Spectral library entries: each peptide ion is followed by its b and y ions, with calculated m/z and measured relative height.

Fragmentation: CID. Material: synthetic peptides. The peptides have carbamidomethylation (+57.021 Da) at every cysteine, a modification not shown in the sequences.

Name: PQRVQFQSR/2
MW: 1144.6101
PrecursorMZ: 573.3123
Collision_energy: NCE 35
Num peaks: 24
175.119 157 y1
226.119 206 b2
241.148 17 b4++
262.151 104 y2
269.143 9 y4++
305.177 41 b5++
333.172 5 y5++
378.711 103 b6++
382.220 329 b3
390.210 134 y3
442.741 139 b7++
460.757 320 y7++
481.288 184 b4
486.257 120 b8++
524.786 299 y8++
537.278 446 y4
609.347 365 b5
665.337 462 y5
756.415 265 b6
764.405 999 y6
884.474 423 b7
920.506 46 y7
971.506 399 b8
1048.565 8 y8

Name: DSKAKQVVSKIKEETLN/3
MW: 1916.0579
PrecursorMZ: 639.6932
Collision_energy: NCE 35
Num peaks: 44
201.603 9 b4++
203.066 7 b2
246.145 28 y2
329.680 10 b6++
331.161 12 b3
347.193 10 y3
367.190 7 y6++
379.214 29 b7++
402.198 38 b4
423.732 9 y7++
428.748 55 b8++
472.264 20 b9++
476.235 25 y4
530.293 42 b5
531.295 56 y9++
580.830 170 y10++
592.854 79 b11++
605.278 43 y5
630.364 40 y11++
656.901 40 b12++
658.352 40 b6
694.393 24 y12++
721.422 65 b13++
733.373 84 y6
757.420 53 b7
758.441 101 y13++
785.944 139 b14++
793.959 194 y14++
836.467 319 b15++
846.457 152 y7
856.489 82 b8
893.009 999 b16++
901.523 21 y16++
943.521 35 b9
974.552 22 y8
1061.584 68 y9
1071.616 9 b10
1160.652 9 y10
1184.700 13 b11
1259.721 2 y11
1312.795 1 b12
1387.779 1 y12
1441.837 1 b13
1586.911 1 y14

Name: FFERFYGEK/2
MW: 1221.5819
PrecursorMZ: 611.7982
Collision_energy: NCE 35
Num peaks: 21
276.155 34 y2
295.144 104 b2
322.158 1 y5++
333.177 182 y3
364.182 1 b5++
400.208 70 y6++
424.187 32 b3
464.730 77 y7++
474.224 7 b7++
496.240 132 y4
538.264 233 y8++
538.745 233 b8++
580.288 162 b4
643.309 102 y5
727.356 137 b5
799.410 246 y6
890.420 412 b6
928.452 352 y7
947.441 280 b7
1075.521 54 y8
1076.484 999 b8

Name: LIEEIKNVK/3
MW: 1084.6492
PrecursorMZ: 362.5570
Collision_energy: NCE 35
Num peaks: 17
147.113 27 y1
227.175 164 b2
246.181 43 y2
301.205 275 y5++
356.218 71 b3
365.727 3 y6++
430.248 943 y7++
470.279 26 b8++
485.261 56 b4
486.790 999 y8++
488.319 118 y4
598.345 6 b5
601.403 13 y5
726.440 3 b6
730.446 6 y6
840.483 5 b7
859.488 1 y7

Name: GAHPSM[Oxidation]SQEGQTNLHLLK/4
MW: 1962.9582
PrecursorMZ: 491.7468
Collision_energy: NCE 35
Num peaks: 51
147.113 12 y1
182.092 3 b4++
187.144 8 y3++
246.494 1 y6+++
255.674 4 y4++
260.197 16 y2
266.125 38 b3
280.176 6 y7+++
299.126 94 b6++
312.216 12 y5++
322.863 13 y8+++
342.642 189 b7++
363.178 7 b4
369.237 11 y6++
373.281 39 y3
406.671 380 b8++
419.761 61 y7++
427.570 118 y11+++
456.581 140 y12+++
471.193 523 b9++
499.703 13 b10++
505.593 16 y13+++
510.340 43 y4
512.301 757 y9++
531.235 10 b15+++
534.603 6 y14+++
563.733 24 b11++
566.954 69 y15+++
568.930 71 b16+++
576.822 999 y10++
597.245 110 b6
606.625 28 b17+++
612.640 30 y16+++
614.257 47 b12++
623.424 74 y5
640.852 63 y11++
671.278 26 b13++
684.277 242 b7
684.367 242 y12++
727.820 4 b14++
737.467 10 y6
757.885 5 y13++
796.350 11 b15++
801.401 2 y14++
812.336 14 b8
838.515 20 y7
941.378 1 b9
953.976 1 y17++
966.573 1 y8
998.400 3 b10
1023.595 3 y9

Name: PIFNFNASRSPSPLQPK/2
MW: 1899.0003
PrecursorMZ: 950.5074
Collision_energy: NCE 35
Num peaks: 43
358.213 52 b3
372.224 38 y3
427.243 37 y8++
472.255 66 b4
485.308 7 y4
505.293 22 y9++
524.272 33 b9++
567.788 15 b10++
582.361 279 y5
584.328 19 y11++
616.315 40 b11++
619.324 85 b5
641.349 19 y12++
659.831 62 b12++
669.393 36 y6
708.357 56 b13++
714.883 49 y13++
733.367 67 b6
766.446 272 y7
771.905 183 y14++
804.404 86 b7
828.928 657 b15++
845.439 549 y15++
853.478 326 y8
877.455 176 b16++
891.436 50 b8
901.981 112 y16++
1009.579 98 y9
1047.537 340 b9
1096.611 205 y10
1134.569 302 b10
1167.648 151 y11
1231.622 21 b11
1281.691 226 y12
1318.654 583 b12
1415.707 22 b13
1428.759 92 y13
1528.791 364 b14
1542.802 64 y14
1656.849 999 b15
1689.871 29 y15
1753.902 9 b16
1802.955 2 y16